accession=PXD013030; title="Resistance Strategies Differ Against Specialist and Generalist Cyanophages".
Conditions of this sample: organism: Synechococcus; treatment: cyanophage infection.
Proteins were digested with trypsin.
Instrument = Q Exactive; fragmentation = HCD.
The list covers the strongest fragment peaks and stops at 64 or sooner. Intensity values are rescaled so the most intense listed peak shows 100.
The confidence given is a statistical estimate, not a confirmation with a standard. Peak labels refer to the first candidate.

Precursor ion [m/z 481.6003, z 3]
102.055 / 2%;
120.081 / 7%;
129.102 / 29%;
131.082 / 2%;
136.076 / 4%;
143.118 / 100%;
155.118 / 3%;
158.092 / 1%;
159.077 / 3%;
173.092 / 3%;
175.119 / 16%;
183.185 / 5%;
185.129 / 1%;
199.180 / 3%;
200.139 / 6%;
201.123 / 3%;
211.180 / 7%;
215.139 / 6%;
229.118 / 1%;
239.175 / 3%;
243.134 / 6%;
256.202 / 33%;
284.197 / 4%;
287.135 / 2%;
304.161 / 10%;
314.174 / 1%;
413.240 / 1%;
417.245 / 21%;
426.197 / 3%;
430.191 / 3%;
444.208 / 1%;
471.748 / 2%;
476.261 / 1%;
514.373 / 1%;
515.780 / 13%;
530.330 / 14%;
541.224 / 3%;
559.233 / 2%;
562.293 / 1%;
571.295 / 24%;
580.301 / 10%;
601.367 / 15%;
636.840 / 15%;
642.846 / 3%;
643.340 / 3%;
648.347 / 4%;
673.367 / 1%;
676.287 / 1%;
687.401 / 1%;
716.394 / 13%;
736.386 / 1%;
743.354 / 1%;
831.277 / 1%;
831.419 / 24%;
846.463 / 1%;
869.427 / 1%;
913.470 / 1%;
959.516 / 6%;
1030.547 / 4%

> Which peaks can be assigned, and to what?
175.12 y1 +R, 304.16 y2 +E, 417.25 y3 +I, 530.33 y4 +L, 601.37 y5 +A, 716.39 y6 +D, 831.42 y7 +D, 959.52 y8 +K, 1030.55 y9 +A, 515.78 y9++, 580.30 y10++ +E, 636.84 y11++ +L, 284.20 b2 +[+57.0215]-LL, 413.24 b3 +E, 913.47 b8, 158.09 y1-NH3, 287.14 y2-NH3, 471.75 y8-NH3++, 571.30 y10-H2O++, 143.12 a1, 256.20 a2, 185.13 int. AL, 200.14 int. AK, 215.14 int. LE-CO, 243.13 int. LE, 430.19 int. AKDD, 444.21 int. EAKD, 102.06 imm. E

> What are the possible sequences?
[+57.0215]-LLEAKDDALIER
Probability correct: 90%

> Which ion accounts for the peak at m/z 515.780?
The signal at m/z 515.780 corresponds to y9++, namely the last 9 residues (AKDDALIER), charge 2+.

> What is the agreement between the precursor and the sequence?
We calculate m/z 481.5998, so the error is +1.0 ppm.